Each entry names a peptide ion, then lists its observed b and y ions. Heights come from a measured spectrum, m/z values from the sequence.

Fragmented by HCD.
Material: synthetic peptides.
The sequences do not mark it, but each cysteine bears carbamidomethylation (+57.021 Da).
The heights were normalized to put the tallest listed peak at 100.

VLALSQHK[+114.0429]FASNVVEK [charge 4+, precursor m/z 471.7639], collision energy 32
147.113(53) y(1)
213.160(45) b(2)
276.155(38) y(2)
284.197(9) b(3)
375.224(48) y(3)
474.292(19) y(4)
534.286(8) y(13)+++
557.965(6) y(14)+++
588.335(18) y(5)
636.838(39) y(10)++
675.367(34) y(6)
744.384(100) y(12)++
746.404(38) y(7)
800.926(51) y(13)++
836.444(30) y(14)++
893.473(38) y(8)
1135.611(12) y(9)
1272.670(5) y(10)

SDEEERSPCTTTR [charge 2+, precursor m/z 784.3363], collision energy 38
175.119(34) y(1)
203.066(24) b(2)
276.167(7) y(2)
332.109(16) b(3)
368.176(4) y(6)++
377.214(6) y(3)
417.167(1) b(7)++
461.151(7) b(4)
465.694(2) b(8)++
478.262(8) y(4)
489.743(28) y(8)++
554.264(46) y(9)++
590.194(2) b(5)
596.233(2) b(10)++
618.786(21) y(10)++
638.293(8) y(5)
683.307(100) y(11)++
735.345(54) y(6)
740.820(2) y(12)++
746.295(17) b(6)
822.377(49) y(7)
833.327(11) b(7)
1191.458(5) b(10)
1292.506(4) b(11)
1393.554(3) b(12)

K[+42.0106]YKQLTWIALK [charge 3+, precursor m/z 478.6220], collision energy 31
147.113(53) y(1)
222.663(4) y(4)++
260.197(44) y(2)
295.668(9) b(4)++
315.702(9) y(5)++
331.234(93) y(3)
334.176(28) b(2)
352.211(4) b(5)++
366.226(10) y(6)++
402.734(16) b(6)++
444.318(85) y(4)
462.271(21) b(3)
495.774(6) b(7)++
550.845(6) y(9)++
590.330(75) b(4)
630.397(100) y(5)
632.377(3) y(10)++
703.414(28) b(5)
731.445(50) y(6)
804.461(19) b(6)
844.529(8) y(7)
990.541(7) b(7)

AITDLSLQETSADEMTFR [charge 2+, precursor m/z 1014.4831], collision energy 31
175.119(24) y(1)
185.128(52) b(2)
286.176(12) b(3)
322.187(12) y(2)
401.203(75) b(4)
423.235(19) y(3)
514.287(15) b(5)
554.276(24) y(4)
601.319(20) b(6)
683.318(60) y(5)
714.403(3) b(7)
798.345(27) y(6)
842.462(4) b(8)
869.382(26) y(7)
956.414(54) y(8)
1057.462(89) y(9)
1186.505(91) y(10)
1314.563(100) y(11)
1427.647(65) y(12)
1514.679(95) y(13)
1627.763(13) y(14)
1742.790(9) y(15)
1843.838(5) y(16)

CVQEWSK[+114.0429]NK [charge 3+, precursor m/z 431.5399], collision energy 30
147.113(12) y(1)
260.106(50) b(2)
261.156(51) y(2)
295.666(5) y(4)++
388.165(52) b(3)
388.706(4) y(5)++
503.294(52) y(3)
517.208(43) b(4)
590.326(100) y(4)
703.287(5) b(5)
776.405(13) y(5)
905.448(4) y(6)

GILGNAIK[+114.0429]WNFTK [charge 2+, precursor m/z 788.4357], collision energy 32
147.113(18) y(1)
171.113(42) b(2)
248.160(23) y(2)
284.197(15) b(3)
395.229(13) y(3)
509.272(64) y(4)
525.790(13) y(7)++
618.330(10) y(9)++
646.841(10) y(10)++
695.351(67) y(5)
703.383(18) y(11)++
937.489(100) y(6)
1050.573(73) y(7)
1121.610(40) y(8)
1181.643(10) b(10)
1235.653(23) y(9)
1292.675(66) y(10)
1405.759(20) y(11)

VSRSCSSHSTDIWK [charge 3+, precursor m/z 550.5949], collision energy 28
147.113(26) y(1)
333.192(14) y(2)
443.725(12) y(7)++
446.276(11) y(3)
451.201(18) b(8)++
487.241(3) y(8)++
494.717(10) b(9)++
602.754(100) b(11)++
659.296(45) b(12)++
662.351(7) y(5)
677.304(3) b(6)
732.338(4) y(12)++
749.383(25) y(6)
752.336(10) b(13)++
764.336(15) b(7)
775.854(8) y(13)++
886.442(5) y(7)
901.394(2) b(8)
1317.585(1) b(12)

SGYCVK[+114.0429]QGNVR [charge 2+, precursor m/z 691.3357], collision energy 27
175.119(14) y(1)
274.187(7) y(2)
308.124(12) b(3)
388.230(7) y(3)
408.228(3) y(6)++
445.252(47) y(4)
457.762(3) y(7)++
468.155(23) b(4)
537.777(46) y(8)++
567.223(14) b(5)
573.310(59) y(5)
619.309(35) y(9)++
647.820(8) y(10)++
809.361(20) b(6)
815.448(100) y(6)
914.517(51) y(7)
937.420(11) b(7)
994.441(3) b(8)
1074.547(35) y(8)
1108.484(2) b(9)
1207.552(7) b(10)
1237.611(2) y(9)